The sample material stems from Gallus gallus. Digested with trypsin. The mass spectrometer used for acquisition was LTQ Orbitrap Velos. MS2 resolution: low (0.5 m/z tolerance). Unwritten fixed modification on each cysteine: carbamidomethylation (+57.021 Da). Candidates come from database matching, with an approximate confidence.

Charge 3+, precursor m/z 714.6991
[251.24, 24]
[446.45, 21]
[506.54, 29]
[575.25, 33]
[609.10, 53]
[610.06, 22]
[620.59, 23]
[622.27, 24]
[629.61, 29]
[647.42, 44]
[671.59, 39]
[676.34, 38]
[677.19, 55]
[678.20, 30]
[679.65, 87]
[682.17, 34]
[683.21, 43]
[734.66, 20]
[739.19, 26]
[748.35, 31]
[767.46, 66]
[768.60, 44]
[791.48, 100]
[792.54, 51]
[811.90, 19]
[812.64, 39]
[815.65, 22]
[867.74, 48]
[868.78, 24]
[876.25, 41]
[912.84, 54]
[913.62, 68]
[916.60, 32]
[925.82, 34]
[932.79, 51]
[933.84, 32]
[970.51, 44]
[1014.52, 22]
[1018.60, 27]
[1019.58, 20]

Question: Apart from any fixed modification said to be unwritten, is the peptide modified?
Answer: No modification to report.

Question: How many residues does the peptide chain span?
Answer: 18 residues in total.

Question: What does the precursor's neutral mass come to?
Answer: Taking the proton mass 1.00728 off the m/z and then multiplying by 3 gives 2141.075 Da.

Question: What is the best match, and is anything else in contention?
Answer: DYIQKHPELNLSEEGITR
Confidence: 99%

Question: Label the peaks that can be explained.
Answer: 251.24 (a2) | 446.45 (y4) | 506.54 (b8^2+) | 575.25 (y5) | 676.34 (b11^2+) | 679.65 (y12^2+) | 739.19 (y13-H2O^2+ or y13-NH3^2+) | 748.35 (y13^2+) | 791.48 (y7) | 792.54 (y7 isotope) | 811.90 (y14^2+) | 876.25 (y15^2+) | 932.79 (y16^2+) | 1014.52 (y17^2+) | 1018.60 (y9) | 1019.58 (y9 isotope)

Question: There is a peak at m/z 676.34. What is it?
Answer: m/z 676.34, ion b11^2+, the first 11 residues (DYIQKHPELNL), charge 2+.

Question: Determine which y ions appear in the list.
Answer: y4, y5, y7, y9, y12, y13, y14, y15, y16 and y17.